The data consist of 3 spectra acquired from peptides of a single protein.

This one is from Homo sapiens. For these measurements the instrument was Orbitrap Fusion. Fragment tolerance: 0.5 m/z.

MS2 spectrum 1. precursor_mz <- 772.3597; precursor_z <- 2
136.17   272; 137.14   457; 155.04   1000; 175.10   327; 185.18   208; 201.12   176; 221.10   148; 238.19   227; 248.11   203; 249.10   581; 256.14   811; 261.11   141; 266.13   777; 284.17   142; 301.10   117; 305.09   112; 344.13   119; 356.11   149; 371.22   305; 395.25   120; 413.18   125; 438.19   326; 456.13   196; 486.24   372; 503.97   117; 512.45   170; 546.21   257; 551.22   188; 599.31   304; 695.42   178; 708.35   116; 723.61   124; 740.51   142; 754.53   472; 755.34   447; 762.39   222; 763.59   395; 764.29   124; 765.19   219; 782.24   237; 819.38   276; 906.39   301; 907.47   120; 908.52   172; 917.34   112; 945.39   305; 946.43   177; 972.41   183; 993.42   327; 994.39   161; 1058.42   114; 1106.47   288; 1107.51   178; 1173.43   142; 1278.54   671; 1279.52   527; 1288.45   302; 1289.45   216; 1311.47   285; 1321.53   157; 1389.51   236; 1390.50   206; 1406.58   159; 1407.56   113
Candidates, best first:
1. HQGDLSSGYLDDTK(+8) (0.99)
Labelled peaks:
155.04: y1
256.14: y2
371.22: y3
486.24: y4
599.31: y5
762.39: y6
819.38: y7
906.39: y8
993.42: y9
1106.47: y10
1278.54: y12
1406.58: y13
266.13: b2
438.19: b4
551.22: b5
782.24: b8
945.39: b9
1058.42: b10
1173.43: b11
1288.45: b12
1389.51: b13
137.14: y1-18
248.11: b2-18
249.10: b2-17
305.09: b3-18
708.35: b7-17
764.29: b8-18
765.19: b8-17
917.34: a9
238.19: a2 or y2-18
763.59: precursor-18(2+)
136.17: Imm-Y
907.47: y8 13C
946.43: b9 13C
994.39: y9 13C
1107.51: y10 13C
1279.52: y12 13C
1289.45: b12 13C
1390.50: b13 13C
1407.56: y13 13C

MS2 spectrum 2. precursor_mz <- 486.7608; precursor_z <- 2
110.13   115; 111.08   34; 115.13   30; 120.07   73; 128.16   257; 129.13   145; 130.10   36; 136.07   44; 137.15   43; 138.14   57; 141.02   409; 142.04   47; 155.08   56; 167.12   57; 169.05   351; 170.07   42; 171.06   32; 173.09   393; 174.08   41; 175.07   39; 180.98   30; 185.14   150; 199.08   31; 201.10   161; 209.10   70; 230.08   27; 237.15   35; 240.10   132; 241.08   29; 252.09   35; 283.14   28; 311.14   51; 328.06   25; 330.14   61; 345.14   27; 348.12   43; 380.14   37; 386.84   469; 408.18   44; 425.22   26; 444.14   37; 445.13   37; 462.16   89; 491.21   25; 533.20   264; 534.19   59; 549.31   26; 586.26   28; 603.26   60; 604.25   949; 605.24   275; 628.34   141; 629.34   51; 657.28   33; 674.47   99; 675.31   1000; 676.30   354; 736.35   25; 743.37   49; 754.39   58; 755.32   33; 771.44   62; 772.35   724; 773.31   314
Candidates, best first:
1. VTPAAANYR(+10) (0.99)
Labelled peaks:
185.14: y1
348.12: y2
462.16: y3
533.20: y4
604.25: y5
675.31: y6
772.35: y7
386.84: y7(2+)
201.10: b2
167.12: y1-18
330.14: y2-18
444.14: y3-18
586.26: y5-18
657.28: y6-18
754.39: y7-18
173.09: a2
136.07: Imm-Y
534.19: y4 13C
605.24: y5 13C
676.30: y6 13C
773.31: y7 13C

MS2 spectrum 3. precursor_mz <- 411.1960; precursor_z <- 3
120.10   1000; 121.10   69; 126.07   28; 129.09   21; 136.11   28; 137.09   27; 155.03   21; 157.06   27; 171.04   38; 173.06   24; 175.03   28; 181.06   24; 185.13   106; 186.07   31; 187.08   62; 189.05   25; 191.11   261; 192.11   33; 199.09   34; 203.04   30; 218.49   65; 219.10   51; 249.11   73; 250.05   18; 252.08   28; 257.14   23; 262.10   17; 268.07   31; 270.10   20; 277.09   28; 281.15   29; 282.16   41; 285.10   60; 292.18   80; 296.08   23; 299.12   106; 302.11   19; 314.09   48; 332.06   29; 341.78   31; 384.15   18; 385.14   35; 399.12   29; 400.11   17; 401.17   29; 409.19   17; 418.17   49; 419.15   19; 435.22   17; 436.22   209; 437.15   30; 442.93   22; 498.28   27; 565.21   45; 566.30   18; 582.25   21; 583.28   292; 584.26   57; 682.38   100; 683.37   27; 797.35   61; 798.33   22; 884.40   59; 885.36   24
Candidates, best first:
1. AFESDVFHNR(+10) (0.99)
Labelled peaks:
185.13: y1
299.12: y2
436.22: y3
583.28: y4
292.18: y4(2+)
682.38: y5
341.78: y5(2+)
797.35: y6
884.40: y7
219.10: b2
435.22: b4
281.15: y2-18
282.16: y2-17
191.11: a2
120.10: Imm-F
437.15: y3 13C
584.26: y4 13C
683.37: y5 13C
798.33: y6 13C
885.36: y7 13C

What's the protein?
TRAF-type zinc finger domain-containing protein 1 (TRAFD1, O14545).

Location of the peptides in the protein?
AFESDVFHNR (188-197), HQGDLSSGYLDDTK (425-438), VTPAAANYR (551-559).

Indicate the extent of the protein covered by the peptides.
A total of 33 of 582 residues (6%).